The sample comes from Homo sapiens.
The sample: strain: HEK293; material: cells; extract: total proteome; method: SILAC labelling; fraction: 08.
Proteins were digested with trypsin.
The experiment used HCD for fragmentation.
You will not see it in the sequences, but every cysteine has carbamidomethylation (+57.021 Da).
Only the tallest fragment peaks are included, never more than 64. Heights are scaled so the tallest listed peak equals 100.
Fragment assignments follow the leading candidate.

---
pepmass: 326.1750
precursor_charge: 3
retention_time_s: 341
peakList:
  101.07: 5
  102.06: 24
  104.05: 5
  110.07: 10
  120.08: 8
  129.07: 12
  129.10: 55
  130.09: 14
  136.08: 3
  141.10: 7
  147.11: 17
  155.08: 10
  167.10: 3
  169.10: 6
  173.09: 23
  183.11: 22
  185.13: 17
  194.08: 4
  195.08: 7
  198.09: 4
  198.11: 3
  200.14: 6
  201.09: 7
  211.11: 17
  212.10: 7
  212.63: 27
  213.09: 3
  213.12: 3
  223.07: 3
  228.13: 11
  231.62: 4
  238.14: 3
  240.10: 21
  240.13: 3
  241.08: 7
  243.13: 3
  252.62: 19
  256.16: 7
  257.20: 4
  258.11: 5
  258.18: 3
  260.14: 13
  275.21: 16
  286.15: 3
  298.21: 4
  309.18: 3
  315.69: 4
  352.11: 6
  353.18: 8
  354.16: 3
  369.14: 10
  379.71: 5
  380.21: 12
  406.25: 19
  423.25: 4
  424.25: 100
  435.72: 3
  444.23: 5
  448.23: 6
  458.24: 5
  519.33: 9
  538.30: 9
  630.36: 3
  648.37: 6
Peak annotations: y1 +K (147.11); y2 +K (275.21); y3 +M (406.25); y4 +I (519.33); y5 +E (648.37); b2 +AE (201.09); y1-H2O (129.10); y1-NH3 (130.09); y2-H2O (257.20); y2-NH3 (258.18); y5-H2O (630.36); y5-H2O^2 (315.69); y6-H2O^2 (379.71); y6-NH3^2 (380.21); y7-H2O^2 (444.23); a2 (173.09); imm. Q (101.07); imm. E (102.06); imm. M (104.05)
Candidates, best first:
1) AEQEIMKK: firm
PTMs: none
Molecular formula: C41H73N11O14S
Calculated monoisotopic mass: 975.5059 Da
Precursor error: -2.8 ppm
Explained intensity: 35%
Bond coverage: 6 of 7
Source protein: Insulin-like growth factor 2 mRNA-binding protein 1 (IGF2BP1, Q9NZI8)
Taxon: Homo sapiens
Order not shown by the fragments: A1-E2